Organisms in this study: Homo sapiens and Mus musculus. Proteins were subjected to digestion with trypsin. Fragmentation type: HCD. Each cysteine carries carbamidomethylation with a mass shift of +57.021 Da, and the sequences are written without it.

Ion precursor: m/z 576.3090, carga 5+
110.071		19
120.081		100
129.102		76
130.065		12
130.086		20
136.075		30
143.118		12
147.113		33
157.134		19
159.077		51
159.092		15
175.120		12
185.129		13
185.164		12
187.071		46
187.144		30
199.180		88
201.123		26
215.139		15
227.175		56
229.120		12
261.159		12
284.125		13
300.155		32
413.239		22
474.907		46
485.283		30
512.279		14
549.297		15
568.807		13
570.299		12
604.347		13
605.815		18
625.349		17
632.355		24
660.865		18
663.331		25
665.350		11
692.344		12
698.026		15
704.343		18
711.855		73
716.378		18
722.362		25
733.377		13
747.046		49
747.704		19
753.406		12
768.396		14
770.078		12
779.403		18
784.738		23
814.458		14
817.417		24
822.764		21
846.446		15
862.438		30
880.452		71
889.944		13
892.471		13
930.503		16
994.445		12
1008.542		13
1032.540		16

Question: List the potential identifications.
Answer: DAIILIFANKQDLPDAMKPHEIQEK
Est. probability: 99%

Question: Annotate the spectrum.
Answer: 110.07: imm. H; 120.08: imm. F; 129.10: y1-H2O; 130.09: y1-NH3; 147.11: y1; 157.13: AI-CO internal; 159.08: a2; 185.13: AI internal; 187.07: b2; 199.18: II-CO internal; 201.12: DL-CO internal; 227.18: II internal; 229.12: DL internal; 261.16: IF internal; 284.13: PDA internal; 300.16: b3; 413.24: b4; 474.91: y12 3+; 570.30: y9 2+; 605.82: y10 2+; 663.33: y11 2+; 698.03: y18 3+; 711.86: y12 2+; 747.05: y19 3+; 768.40: y13 2+; 784.74: y20 3+; 862.44: y7-H2O; 880.45: y7; 889.94: y15 2+; 1008.54: y8

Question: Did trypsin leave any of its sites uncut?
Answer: Missed after K10; count 1.

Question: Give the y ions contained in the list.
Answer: y1, y7, y8, y9, y10, y11, y12, y13, y15, y18, y19 and y20.

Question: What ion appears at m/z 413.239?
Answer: At m/z 413.239: b4, corresponding to the first 4 residues (DAII), charge 1+.

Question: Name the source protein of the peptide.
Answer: ADP-ribosylation factor 6 (ARF6, P62330, Homo sapiens), residues 114 to 138.